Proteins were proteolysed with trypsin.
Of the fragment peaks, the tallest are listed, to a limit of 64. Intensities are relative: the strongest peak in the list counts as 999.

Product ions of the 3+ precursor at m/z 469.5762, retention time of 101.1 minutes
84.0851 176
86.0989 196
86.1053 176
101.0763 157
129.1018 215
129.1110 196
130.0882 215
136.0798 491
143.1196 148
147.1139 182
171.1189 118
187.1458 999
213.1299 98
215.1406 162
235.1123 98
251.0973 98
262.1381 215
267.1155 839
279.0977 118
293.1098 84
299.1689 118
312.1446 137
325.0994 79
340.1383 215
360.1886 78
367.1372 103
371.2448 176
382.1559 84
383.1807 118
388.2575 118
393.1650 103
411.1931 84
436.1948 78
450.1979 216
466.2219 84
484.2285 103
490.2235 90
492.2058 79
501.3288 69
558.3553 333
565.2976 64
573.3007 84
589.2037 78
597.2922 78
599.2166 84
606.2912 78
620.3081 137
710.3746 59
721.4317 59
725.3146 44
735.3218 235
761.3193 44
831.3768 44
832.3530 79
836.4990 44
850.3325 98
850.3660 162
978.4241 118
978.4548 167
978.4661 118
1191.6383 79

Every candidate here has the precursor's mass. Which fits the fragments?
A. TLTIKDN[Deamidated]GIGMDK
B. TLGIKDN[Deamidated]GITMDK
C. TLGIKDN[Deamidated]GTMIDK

A

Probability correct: 0.99
Marked peaks: 187.1458 -> a2 | 735.3218 -> y7 | 450.1979 -> y4 | 129.1018 -> y1-H2O | 130.0882 -> y1-NH3 | 262.1381 -> y2 | 86.0989 -> imm. L/I | 147.1139 -> y1 | 978.4548 -> y9 | 215.1406 -> b2 | 850.3660 -> y8 | 620.3081 -> y6 | 573.3007 -> b11²⁺ | 832.3530 -> y8-H2O